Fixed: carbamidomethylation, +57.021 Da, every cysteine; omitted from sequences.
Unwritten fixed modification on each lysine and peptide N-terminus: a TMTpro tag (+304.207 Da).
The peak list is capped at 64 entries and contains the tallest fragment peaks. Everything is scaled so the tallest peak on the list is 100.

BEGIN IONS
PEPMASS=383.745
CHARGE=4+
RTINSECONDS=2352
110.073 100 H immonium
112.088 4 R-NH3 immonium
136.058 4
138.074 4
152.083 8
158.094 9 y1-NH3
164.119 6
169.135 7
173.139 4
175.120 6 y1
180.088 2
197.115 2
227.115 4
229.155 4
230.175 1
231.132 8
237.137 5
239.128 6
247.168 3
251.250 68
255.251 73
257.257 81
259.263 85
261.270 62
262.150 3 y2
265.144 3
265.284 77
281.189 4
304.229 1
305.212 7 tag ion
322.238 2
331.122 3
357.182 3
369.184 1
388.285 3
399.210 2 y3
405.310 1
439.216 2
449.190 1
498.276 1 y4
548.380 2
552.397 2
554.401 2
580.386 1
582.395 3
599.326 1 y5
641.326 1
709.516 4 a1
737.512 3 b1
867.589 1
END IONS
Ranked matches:
1. KPVTVHSR: 99%
Modified residues: only the fixed ones
Observed mass: 1530.951 Da
Stretches of unproven order: P2-V3

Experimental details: The sample was obtained from Cricetulus griseus. The digest was prepared with trypsin. The data come from timsTOF Pro.